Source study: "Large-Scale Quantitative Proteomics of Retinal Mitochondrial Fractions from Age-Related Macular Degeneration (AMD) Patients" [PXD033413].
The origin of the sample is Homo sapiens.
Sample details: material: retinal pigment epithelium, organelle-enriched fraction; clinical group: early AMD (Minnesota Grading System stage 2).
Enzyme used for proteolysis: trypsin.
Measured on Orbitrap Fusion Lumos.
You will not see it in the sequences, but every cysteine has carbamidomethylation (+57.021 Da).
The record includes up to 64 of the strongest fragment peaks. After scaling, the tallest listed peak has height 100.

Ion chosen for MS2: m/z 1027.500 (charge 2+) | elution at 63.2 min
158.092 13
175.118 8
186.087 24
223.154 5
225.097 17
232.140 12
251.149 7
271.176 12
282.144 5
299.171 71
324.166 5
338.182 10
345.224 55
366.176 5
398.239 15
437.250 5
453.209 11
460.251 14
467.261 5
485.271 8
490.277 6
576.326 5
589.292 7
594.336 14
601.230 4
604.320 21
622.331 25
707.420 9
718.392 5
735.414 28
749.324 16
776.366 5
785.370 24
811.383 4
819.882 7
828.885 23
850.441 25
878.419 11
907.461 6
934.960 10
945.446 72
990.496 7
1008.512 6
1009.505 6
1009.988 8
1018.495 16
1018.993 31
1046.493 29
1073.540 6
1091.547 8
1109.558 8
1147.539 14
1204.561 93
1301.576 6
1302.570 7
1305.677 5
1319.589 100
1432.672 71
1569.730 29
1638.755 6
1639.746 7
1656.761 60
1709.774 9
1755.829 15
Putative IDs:
1. NALVSHLDGTTPVCEDIGR (prob. 99%)
Mods: only the fixed ones
Molecular formula: C85H140N26O31S
Theoretical neutral mass: 2052.9899 Da
Matched intensity: 97%
Bond coverage: 16 of 18
Neutral mass: 2052.985 Da
Stretches of unproven order: N1-A2, P12-V13
Fragment ions:
175.118 y1
232.140 y2
345.224 y3
460.251 y4
589.292 y5
749.324 y6
945.446 y8
1046.493 y9
1147.539 y10
1204.561 y11
1319.589 y12
1432.672 y13
1569.730 y14
785.370 y14++
1656.761 y15
828.885 y15++
1755.829 y16
878.419 y16++
934.960 y17++
186.087 b2
299.171 b3
398.239 b4
485.271 b5
622.331 b6
735.414 b7
850.441 b8
907.461 b9
1008.512 b10
1109.558 b11
1305.677 b13
1709.774 b16
1301.576 y12-H2O
1302.570 y12-NH3
776.366 y14-H2O++
1638.755 y15-H2O
1639.746 y15-NH3
819.882 y15-H2O++
282.144 b3-NH3
467.261 b5-H2O
604.320 b6-H2O
718.392 b7-NH3
990.496 b10-H2O
1091.547 b11-H2O
158.092 a2
271.176 a3
594.336 a6
707.420 a7
1018.495 precursor-H2O++
1018.993 precursor-NH3++
223.154 internal HL-CO
225.097 internal SH
251.149 internal HL
324.166 internal VSH
338.182 internal SHL
366.176 internal HLD
437.250 internal LVSH
453.209 internal SHLD
601.230 internal PVCED